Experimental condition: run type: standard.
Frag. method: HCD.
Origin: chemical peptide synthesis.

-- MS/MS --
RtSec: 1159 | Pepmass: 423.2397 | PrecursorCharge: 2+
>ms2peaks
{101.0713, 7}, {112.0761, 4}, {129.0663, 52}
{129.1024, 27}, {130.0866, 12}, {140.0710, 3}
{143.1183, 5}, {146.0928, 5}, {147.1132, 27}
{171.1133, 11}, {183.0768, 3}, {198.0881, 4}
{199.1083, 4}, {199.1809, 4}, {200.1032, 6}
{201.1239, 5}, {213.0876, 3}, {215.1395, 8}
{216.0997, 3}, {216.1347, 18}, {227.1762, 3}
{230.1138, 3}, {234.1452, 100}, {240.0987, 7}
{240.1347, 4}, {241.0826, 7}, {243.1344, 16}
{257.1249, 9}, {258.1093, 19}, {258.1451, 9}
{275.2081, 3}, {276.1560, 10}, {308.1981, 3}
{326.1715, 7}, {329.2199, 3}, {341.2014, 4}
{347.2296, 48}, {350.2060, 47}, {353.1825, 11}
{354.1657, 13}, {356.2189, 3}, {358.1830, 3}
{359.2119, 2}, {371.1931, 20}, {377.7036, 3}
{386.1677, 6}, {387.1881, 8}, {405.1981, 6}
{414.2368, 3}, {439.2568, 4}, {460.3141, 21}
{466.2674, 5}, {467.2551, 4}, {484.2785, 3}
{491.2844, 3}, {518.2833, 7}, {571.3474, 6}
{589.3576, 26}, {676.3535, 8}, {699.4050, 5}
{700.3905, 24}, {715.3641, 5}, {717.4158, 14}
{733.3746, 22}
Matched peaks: y1 147.1132, y2 234.1452, y3 347.2296, y4 460.3141, y5 589.3576, y6 717.4158, y6++ 359.2119, b2 129.0663, b3 257.1249, b4 386.1677, y1-H2O 129.1024, y1-NH3 130.0866, y2-H2O 216.1347, y3-H2O 329.2199, y5-H2O 571.3474, y6-H2O 699.4050, y6-NH3 700.3905, y6-H2O++ 350.2060, b3-NH3 240.0987, a2 101.0713, parent-H2O++ 414.2368, internal-II-CO 199.1809, internal-AQ 200.1032, internal-IS 201.1239, internal-EI-CO 215.1395, internal-II 227.1762, internal-QE-CO 230.1138, internal-EI 243.1344, internal-QE 258.1093, internal-QEI-H2O 353.1825, internal-EII 356.2189, internal-QEI 371.1931, internal-QEII 484.2785
Best hit: GAQEIISK [confident, 99%]
Modified residues: none; Theoretical neutral mass: 844.4654 Da; Mass error: -0.7 ppm; Bonds covered: 6 of 7; Observed mass: 844.465 Da